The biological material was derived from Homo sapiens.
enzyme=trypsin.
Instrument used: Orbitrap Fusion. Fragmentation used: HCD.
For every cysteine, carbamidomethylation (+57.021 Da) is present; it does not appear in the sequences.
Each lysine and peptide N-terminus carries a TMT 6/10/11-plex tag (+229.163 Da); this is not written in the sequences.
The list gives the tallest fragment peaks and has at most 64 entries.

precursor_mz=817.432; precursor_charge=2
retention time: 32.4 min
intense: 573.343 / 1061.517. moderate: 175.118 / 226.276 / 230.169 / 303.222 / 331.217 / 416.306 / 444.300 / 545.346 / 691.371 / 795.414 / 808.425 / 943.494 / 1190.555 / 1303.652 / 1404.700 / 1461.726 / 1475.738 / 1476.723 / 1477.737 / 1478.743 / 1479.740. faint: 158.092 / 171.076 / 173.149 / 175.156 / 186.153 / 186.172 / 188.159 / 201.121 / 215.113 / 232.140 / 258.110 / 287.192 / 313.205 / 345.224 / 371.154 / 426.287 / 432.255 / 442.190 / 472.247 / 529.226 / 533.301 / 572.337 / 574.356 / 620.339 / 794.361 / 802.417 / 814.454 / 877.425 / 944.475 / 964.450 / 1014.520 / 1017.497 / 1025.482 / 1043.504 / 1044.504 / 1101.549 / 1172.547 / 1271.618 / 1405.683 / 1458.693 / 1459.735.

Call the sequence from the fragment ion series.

The precursor, m/z 817.432 with charge state 2+, has neutral mass 1632.849 Da.

From the C-terminus, the y series, with water plus one proton (19.018) as its origin:
y1 175.118: +156.100 = R
y2 232.140: +57.022 = G
y3 345.224: +113.084 = L/I
y4 432.255: +87.031 = S
y5 533.301: +101.046 = T
y6 620.339: +87.038 = S
y7 691.371: +71.032 = A
y9 877.425: +186.054 = a gap that could be A + D, or E + G
y10 964.450: +87.025 = S
y11 1061.517: +97.067 = P
y12 1190.555: +129.038 = E
y13 1303.652: +113.097 = L/I
Subtracting the last y ion from MH+: 330.20 = T with the terminal +229.16

b series (read from the N-terminus; start 1.007, a proton):
b1 331.217: +330.210 = T with the terminal +229.16
b2 444.300: +113.083 = L/I
b3 573.343: +129.043 = E
b(n) 814.454: +241.111 = an unassigned stretch
b(n) 943.494: +129.040 = E
b(n) 1014.520: +71.026 = A
b(n) 1101.549: +87.029 = S
b(n) 1459.735: +358.186 = an unassigned stretch
Last b ion to MH+ minus water: 156.11 = R

Joining the ladders at b 814.454 and y 877.425: 57.01 = G

matched_peptide = TLEPSGEASTSLGR; calculated_mass = 1632.852 Da. The masses do not tell L from I, so that choice is not read from the ladders.

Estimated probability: 0.99
What each peak is:
1061.517: y11
573.343: b3
230.169: tag ion
331.217: b1
444.300: b2
545.346: a3
1303.652: y13
691.371: y7
1190.555: y12
175.118: y1
808.425: prec-H2O(2+)
943.494: b7
303.222: a1
416.306: a2
215.113: y2-NH3
1459.735: b13
1044.504: y11-NH3
1014.520: b8
877.425: y9
371.154: EPSG internal
814.454: b6
620.339: y6
1172.547: y12-H2O
158.092: y1-NH3
964.450: y10
1043.504: y11-H2O
442.190: PSGEA internal
345.224: y3
802.417: y8-H2O
1101.549: b9
432.255: y4
201.121: SL internal
232.140: y2
533.301: y5
426.287: b2-H2O
529.226: PSGEAS internal
1271.618: b11-H2O
258.110: GEA internal